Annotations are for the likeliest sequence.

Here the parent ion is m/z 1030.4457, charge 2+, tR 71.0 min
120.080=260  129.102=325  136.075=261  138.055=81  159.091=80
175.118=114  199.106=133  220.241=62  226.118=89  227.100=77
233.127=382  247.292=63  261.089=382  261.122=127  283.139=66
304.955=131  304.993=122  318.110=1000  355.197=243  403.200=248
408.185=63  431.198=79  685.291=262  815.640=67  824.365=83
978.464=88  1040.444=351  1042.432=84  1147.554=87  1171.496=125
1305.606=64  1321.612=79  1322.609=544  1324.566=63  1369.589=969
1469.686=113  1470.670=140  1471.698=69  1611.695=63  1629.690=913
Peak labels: 175.118 [y1 +R] | 824.365 [y7] | 1040.444 [y9 +SE] | 1171.496 [y10 +M] | 1369.589 [y12 +PT] | 685.291 [y12^2] | 1629.690 [y14 +PY] | 261.089 [b2 +ME] | 318.110 [b3 +G] | 431.198 [b4 +L] | 1611.695 [y14-18] | 403.200 [a4] | 199.106 [internal-PT] | 233.127 [internal-PY-28] | 261.122 [internal-PY] | 136.075 [imm Y]
Best hit: MEGLPYPTMSETMAVC(+57.02)SR - 0.90
Mods: carbamidomethylation on C16 | Formula: C85H138N22O29S4 | Calculated monoisotopic mass: 2058.8883 Da | Mass error: -5.6 ppm | Bonds covered: 8 of 17

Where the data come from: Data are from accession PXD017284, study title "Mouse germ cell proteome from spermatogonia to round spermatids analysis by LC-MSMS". Sample: Mus musculus. Sample conditions: material: male germ cells; fraction: fraction 3. enzyme=trypsin. The peptide ions were fragmented by HCD; the mass spectrometer was Q Exactive HF.